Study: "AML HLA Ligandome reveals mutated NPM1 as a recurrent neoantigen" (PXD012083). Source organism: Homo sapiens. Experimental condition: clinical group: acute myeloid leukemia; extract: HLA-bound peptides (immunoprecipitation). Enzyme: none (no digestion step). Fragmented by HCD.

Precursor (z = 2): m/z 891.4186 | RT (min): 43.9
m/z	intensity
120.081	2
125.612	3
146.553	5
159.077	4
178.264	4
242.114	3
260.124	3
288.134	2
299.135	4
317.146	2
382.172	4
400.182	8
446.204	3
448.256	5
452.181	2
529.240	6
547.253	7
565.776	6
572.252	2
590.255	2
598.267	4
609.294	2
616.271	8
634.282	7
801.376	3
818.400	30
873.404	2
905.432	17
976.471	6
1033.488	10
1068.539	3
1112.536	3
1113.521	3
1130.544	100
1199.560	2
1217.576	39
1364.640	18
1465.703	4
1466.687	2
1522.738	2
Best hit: TGTGTFSPGASPGSEARTT (confidence 0.99)
Molecular formula: C73H116N22O30
Monoisotopic mass: 1780.8228 Da
Precursor mass error: -0.1 ppm
Matched intensity: 84%
Cleavages seen: 11 of 18
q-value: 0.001
Source protein: Serine/threonine-protein kinase N1 (PKN1, Q16512)
Organism: Homo sapiens
Explained peaks: y4 448.256, y8 818.400, y9 +S 905.432, y10 +A 976.471, y11 +G 1033.488, y12 +P 1130.544, y12(2+) 565.776, y13 +S 1217.576, y13(2+) 609.294, y14 +F 1364.640, y15 +T 1465.703, b2 +TG 159.077, b3 +T 260.124, b4 +G 317.146, y8-NH3 801.376, y12-H2O 1112.536, y12-NH3 1113.521, y13-H2O 1199.560, b3-H2O 242.114, b4-H2O 299.135, b5-H2O 400.182, b6-H2O 547.253, b7-H2O 634.282, imm. F 120.081